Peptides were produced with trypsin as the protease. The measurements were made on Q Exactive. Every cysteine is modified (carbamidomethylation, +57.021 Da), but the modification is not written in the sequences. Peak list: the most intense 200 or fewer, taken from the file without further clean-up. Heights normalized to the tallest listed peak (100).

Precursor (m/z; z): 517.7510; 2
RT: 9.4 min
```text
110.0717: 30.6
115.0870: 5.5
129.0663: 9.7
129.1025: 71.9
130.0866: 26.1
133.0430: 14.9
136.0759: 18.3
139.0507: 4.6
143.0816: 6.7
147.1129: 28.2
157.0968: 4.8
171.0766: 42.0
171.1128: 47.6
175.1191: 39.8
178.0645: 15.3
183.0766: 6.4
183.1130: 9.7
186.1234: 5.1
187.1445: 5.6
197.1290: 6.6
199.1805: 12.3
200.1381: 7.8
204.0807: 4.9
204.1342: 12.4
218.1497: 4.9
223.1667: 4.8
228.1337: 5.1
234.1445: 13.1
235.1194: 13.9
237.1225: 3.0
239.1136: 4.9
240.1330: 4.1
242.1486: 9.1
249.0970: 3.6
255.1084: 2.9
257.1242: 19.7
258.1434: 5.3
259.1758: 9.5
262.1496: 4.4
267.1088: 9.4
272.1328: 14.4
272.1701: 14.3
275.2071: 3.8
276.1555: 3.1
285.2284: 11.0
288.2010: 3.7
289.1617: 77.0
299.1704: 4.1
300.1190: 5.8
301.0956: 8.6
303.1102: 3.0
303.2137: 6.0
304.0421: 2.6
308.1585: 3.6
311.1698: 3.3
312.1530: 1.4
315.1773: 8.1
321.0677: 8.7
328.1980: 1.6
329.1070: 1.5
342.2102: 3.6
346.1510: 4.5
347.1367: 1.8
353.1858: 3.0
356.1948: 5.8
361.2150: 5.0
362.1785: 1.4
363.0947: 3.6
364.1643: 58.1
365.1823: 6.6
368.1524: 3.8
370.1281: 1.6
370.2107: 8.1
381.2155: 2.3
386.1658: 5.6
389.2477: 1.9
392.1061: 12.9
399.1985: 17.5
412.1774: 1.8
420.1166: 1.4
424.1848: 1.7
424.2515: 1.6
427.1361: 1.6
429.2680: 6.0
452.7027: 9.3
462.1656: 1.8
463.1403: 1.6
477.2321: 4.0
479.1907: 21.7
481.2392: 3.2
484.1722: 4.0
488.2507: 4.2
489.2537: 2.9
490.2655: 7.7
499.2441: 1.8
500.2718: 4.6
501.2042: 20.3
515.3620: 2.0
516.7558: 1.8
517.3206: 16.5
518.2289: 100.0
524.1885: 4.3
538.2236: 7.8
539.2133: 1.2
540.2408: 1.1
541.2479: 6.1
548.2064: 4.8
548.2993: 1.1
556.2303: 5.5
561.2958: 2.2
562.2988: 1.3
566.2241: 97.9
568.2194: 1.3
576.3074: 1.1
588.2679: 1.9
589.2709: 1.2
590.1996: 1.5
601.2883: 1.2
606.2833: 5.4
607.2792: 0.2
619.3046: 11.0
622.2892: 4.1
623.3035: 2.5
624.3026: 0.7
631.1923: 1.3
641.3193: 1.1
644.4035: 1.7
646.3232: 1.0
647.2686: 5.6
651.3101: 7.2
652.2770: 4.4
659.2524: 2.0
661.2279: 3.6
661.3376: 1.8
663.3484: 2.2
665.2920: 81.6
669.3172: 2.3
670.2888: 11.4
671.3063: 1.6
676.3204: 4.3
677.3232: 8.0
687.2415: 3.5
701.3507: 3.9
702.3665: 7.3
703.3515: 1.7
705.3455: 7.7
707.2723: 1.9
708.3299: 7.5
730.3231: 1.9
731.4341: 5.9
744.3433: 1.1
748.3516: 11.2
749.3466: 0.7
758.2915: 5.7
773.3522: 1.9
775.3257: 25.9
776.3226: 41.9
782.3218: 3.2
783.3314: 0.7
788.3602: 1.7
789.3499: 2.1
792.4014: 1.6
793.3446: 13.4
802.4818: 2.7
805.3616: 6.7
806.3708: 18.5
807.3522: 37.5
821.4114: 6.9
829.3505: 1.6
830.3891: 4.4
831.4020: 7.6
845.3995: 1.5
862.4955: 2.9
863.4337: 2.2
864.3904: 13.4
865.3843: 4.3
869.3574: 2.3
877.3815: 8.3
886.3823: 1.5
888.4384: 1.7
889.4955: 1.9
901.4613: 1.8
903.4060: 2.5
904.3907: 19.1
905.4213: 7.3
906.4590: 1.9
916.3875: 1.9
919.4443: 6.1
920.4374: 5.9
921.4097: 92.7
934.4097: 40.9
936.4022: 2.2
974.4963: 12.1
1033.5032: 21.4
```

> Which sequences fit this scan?
IGAQVSDCGK
ID confidence: almost certain

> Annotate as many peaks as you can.
y1-H2O 129.10, y1-NH3 130.09, imm. C(cam) 133.04, y1 147.11, b2 171.11, y2-H2O 186.12, y2 204.13, b3 242.15, internal GAQ 257.12, internal AQV 299.17, y3-NH3 347.14, b4-NH3 353.19, internal GAQV 356.19, internal SDC 363.09, y3 364.16, b4 370.21, internal SDCG 420.12, y8-NH3²⁺ 424.18, y4-NH3 462.17, y4 479.19, y5 566.22, y6 665.29, y7-NH3 776.32, y7 793.34, y8 864.39, y9-H2O 903.41, y9-NH3 904.39, y9 921.41

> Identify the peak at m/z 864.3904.
The peak at m/z 864.3904 comes from y8, that is, the last 8 residues (AQVSDCGK), charge 1+.

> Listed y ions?
y1, y2, y3, y4, y5, y6, y7, y8 and y9.

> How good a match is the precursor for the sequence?
The calculated m/z is 517.7504, so the error is +1.2 ppm.

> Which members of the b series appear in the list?
b2, b3 and b4.